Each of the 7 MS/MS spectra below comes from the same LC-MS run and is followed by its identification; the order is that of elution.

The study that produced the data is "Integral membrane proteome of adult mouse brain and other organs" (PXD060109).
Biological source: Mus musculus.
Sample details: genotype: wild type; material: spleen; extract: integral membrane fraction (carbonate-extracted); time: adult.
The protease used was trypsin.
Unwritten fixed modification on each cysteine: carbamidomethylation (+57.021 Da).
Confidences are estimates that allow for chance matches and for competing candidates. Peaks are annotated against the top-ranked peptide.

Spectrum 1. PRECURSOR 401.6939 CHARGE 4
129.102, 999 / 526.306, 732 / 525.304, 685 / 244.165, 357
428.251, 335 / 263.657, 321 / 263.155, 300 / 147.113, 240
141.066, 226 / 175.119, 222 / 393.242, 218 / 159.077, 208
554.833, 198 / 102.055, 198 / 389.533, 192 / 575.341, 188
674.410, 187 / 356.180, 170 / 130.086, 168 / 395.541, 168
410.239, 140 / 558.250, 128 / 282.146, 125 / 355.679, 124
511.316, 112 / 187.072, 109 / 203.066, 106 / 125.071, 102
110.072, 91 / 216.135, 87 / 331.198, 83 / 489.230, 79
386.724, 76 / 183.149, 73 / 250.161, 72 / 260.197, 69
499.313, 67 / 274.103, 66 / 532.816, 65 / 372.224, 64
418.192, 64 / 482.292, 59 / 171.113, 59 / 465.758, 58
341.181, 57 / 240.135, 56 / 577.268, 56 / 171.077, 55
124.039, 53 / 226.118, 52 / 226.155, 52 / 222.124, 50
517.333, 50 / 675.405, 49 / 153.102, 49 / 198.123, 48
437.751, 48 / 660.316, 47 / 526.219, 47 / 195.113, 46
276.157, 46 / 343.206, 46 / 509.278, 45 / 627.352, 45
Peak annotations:
147.113 → y1
260.197 → y2
517.333 → y4
187.072 → b2
558.250 → b5
129.102 → y1-H2O
130.086 → y1-NH3
159.077 → a2
102.055 → imm E
Call: GEENKGNNDEEKLK
P(correct): 0.90
Modified residues: none; Protein match: Inositol 1,4,5-trisphosphate receptor 1 (Itpr1, A0A1D5RLA1); Neutral mass: 1602.746 Da; Order taken from the database: G1-E2, E3-K5, G6-E10, E11-K12

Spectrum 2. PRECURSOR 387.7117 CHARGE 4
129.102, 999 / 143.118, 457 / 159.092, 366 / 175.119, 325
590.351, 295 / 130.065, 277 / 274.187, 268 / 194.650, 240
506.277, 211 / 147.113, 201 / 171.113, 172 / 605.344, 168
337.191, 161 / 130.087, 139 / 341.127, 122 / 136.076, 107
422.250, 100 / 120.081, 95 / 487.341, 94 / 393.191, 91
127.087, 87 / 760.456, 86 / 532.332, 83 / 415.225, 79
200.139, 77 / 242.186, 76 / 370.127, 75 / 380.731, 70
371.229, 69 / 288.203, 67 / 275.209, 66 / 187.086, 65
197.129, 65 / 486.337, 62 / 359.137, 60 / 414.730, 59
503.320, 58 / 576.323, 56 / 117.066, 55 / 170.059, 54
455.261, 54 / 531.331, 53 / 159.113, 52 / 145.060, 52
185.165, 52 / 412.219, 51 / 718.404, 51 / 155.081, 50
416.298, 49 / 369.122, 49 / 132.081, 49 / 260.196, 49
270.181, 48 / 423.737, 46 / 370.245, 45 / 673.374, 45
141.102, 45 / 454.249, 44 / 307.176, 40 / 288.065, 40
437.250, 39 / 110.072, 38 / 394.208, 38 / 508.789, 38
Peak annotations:
147.113 → y1
275.209 → y2
194.650 → y3++
503.320 → y4
590.351 → y5
760.456 → y7
380.731 → y7++
454.249 → y8++
200.139 → b2
455.261 → b5
129.102 → y1-H2O
130.087 → y1-NH3
422.250 → y8-CH4SO++
120.081 → b3-H2O++
337.191 → b4-NH3
437.250 → b5-H2O
159.092 → imm W
Call: AKGPTWM[Oxidation]GLSDLKK
P(correct): 0.99
Modified residues: oxidation on M7; Protein match: CD209 antigen-like protein B (Cd209b, Q8CJ91); Neutral mass: 1546.818 Da; Order taken from the database: A1-K2, G3-T5, G8-L9

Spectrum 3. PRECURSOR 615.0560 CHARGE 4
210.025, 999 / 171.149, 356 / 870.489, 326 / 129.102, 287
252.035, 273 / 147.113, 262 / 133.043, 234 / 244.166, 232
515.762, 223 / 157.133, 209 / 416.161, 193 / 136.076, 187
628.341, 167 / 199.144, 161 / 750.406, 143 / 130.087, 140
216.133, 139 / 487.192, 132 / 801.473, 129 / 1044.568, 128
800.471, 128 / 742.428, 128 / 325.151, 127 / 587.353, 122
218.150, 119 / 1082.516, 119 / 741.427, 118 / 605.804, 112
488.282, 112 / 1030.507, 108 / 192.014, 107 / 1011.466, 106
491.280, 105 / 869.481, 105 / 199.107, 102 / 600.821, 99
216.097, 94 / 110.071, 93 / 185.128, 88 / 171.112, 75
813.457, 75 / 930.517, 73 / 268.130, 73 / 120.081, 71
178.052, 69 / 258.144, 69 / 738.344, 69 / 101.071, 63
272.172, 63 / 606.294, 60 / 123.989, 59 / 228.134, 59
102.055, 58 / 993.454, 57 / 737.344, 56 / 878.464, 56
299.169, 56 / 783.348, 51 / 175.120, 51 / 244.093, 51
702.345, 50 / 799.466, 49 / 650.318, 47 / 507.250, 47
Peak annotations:
147.113 → y1
488.282 → y4
587.353 → y5
750.406 → y6
878.464 → y7
199.144 → b2
129.102 → y1-H2O
130.087 → y1-NH3
258.144 → y2-NH3
171.149 → a2
101.071 → imm Q
102.055 → imm E
110.071 → imm H
136.076 → imm Y
Call: VVVGEHNLSQNDGTEQYVNVQK
P(correct): 0.90
Modified residues: none; Protein match: Chymotrypsin-like elastase family member 1 (Cela1, Q91X79); Neutral mass: 2456.195 Da; Order taken from the database: V3-E15, N19-Q21

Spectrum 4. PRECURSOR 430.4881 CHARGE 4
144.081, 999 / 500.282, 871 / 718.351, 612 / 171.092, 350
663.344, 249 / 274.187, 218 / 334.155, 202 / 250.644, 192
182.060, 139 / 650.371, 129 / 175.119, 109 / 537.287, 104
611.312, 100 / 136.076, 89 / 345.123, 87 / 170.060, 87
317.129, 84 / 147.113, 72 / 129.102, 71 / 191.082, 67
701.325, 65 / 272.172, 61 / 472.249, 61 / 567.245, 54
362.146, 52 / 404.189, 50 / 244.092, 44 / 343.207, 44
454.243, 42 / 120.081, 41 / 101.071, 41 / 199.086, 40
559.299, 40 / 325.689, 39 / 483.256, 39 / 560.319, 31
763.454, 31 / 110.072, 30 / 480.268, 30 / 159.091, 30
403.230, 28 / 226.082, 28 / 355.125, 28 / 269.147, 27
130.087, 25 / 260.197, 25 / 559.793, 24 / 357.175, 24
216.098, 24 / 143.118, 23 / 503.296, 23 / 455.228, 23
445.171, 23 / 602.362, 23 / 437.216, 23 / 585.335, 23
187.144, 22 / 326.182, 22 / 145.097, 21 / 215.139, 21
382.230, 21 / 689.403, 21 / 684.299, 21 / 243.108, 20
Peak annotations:
175.119 → y1
272.172 → y2
343.207 → y3
480.268 → y4
537.287 → y5
269.147 → y5++
650.371 → y6
325.689 → y6++
763.454 → y7
382.230 → y7++
472.249 → b4
585.335 → b5
483.256 → b13+++
326.182 → y3-NH3
454.243 → b4-H2O
101.071 → imm Q
110.072 → imm H
Call: KNQTLQNEILGHAPR
P(correct): 0.90
Modified residues: none; Protein match: Spectrin beta chain, erythrocytic (Sptb, P15508); Neutral mass: 1717.923 Da; Order taken from the database: K1-T4, Q6-E8

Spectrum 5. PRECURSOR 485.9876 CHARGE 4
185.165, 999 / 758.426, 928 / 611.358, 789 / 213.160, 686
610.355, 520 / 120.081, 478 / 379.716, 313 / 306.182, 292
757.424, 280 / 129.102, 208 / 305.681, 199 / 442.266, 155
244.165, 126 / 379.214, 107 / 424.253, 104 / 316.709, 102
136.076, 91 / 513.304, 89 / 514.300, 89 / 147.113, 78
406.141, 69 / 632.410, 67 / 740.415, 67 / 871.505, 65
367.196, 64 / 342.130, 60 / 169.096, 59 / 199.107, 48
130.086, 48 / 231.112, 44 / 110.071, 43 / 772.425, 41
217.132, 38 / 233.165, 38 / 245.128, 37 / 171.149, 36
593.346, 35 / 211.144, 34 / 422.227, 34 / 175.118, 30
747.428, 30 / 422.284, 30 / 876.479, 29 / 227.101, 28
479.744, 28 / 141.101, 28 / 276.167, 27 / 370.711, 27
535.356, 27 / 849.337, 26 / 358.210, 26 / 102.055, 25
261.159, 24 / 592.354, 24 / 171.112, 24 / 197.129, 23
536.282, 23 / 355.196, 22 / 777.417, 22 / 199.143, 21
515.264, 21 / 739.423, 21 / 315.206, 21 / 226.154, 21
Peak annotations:
147.113 → y1
422.284 → y3
535.356 → y4
632.410 → y5
316.709 → y5++
747.428 → y6
876.479 → y7
129.102 → y1-H2O
130.086 → y1-NH3
406.141 → b3-H2O
849.337 → b7-H2O
102.055 → a1
120.081 → imm F
Call: EFM[Oxidation]AKEDTPEDPLFKK
P(correct): 0.90
Modified residues: oxidation on M3; Protein match: Dehydrogenase/reductase SDR family member 1 (Dhrs1, Q99L04); Neutral mass: 1939.921 Da; Order taken from the database: E1-P9, F14-K15
Further peaks fit a co-eluting peptide: VIFPAPTPK, 2+, precursor 485.29. Ions: b2 213.160, y2 244.165, y4 442.266, y5 513.304, y6 610.355, y7 757.424

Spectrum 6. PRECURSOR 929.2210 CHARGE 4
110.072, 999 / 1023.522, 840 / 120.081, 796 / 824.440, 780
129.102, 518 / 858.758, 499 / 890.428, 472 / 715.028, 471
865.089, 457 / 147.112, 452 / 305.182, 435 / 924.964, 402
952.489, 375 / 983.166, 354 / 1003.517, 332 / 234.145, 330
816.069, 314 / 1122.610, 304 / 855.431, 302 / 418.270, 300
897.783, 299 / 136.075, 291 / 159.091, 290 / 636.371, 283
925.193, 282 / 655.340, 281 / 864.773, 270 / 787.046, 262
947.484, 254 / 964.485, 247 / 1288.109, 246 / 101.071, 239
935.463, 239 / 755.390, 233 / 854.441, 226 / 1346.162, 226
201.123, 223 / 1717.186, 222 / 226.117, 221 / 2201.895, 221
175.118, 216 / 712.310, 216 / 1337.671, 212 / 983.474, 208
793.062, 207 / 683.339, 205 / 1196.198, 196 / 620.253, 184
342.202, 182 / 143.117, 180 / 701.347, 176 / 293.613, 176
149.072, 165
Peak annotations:
147.112 → y1
234.145 → y2
305.182 → y3
418.270 → y4
636.371 → y6
824.440 → y8
952.489 → y9
1023.522 → y10
1122.610 → y11
1337.671 → y13
712.310 → b6
683.339 → b12++
890.428 → b15++
1003.517 → b17++
715.028 → b18+++
793.062 → b20+++
864.773 → b22+++
1346.162 → b23++
897.783 → b23+++
983.166 → b26+++
129.102 → y1-H2O
201.123 → y4-NH3++
935.463 → y9-NH3
1288.109 → b22-NH3++
924.964 → prec-NH3++++
342.202 → DLL internal
101.071 → imm Q
110.072 → imm H
120.081 → imm F
159.091 → imm W
Call: [Gln->pyro-Glu]-QDLDKEASRPLELWDLLHFSSQVAQGMAFLASK
P(correct): 0.99
Modified residues: cyclisation to pyroglutamate on the N-terminus; Protein match: Macrophage colony-stimulating factor 1 receptor (Csf1r, P09581); Neutral mass: 3712.855 Da; Order taken from the database: Q1-E6, A7-E12, L13-D15, F19-S20, S21-Q22, A28-F29

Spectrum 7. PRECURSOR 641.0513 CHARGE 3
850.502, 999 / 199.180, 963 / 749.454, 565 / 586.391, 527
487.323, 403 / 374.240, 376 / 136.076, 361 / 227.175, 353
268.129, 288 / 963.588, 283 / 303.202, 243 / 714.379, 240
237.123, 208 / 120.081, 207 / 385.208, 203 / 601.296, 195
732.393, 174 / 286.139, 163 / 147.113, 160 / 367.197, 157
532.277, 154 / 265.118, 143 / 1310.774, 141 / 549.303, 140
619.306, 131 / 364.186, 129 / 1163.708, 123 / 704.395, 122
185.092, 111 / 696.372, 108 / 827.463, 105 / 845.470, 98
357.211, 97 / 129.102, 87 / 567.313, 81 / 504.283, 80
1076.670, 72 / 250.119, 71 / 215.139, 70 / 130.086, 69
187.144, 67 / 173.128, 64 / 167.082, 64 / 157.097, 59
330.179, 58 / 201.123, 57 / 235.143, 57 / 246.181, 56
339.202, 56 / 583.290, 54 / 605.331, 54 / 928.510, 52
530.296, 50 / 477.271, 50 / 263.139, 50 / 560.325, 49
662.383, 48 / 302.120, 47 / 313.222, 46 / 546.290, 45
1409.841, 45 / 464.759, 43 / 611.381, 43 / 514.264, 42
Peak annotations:
147.113 → y1
246.181 → y2
303.202 → y3
374.240 → y4
487.323 → y5
586.391 → y6
749.454 → y7
850.502 → y8
963.588 → y9
1076.670 → y10
1163.708 → y11
1310.774 → y12
1409.841 → y13
227.175 → b2
611.381 → b6
845.470 → b8
129.102 → y1-H2O
130.086 → y1-NH3
357.211 → y4-NH3
827.463 → b8-H2O
199.180 → a2
157.097 → GV internal
167.082 → PS-H2O internal
173.128 → TV-CO internal
185.092 → PS internal
187.144 → IT-CO internal
201.123 → TV internal
215.139 → IT internal
235.143 → YV-CO internal
237.123 → TY-CO internal
263.139 → YV internal
265.118 → TY internal
268.129 → PST-H2O internal
286.139 → PST internal
364.186 → TYV internal
385.208 → PSTV internal
477.271 → ITYV internal
532.277 → PSTVF internal
619.306 → PSTVFS internal
120.081 → imm F
136.076 → imm Y
Call: LLPSTVFSLITYVIAGVK
P(correct): 0.99
Modified residues: none; Protein match: ATP-binding cassette sub-family G member 3 (Abcg3, Q99P81); Neutral mass: 1920.132 Da; Order taken from the database: P3-T5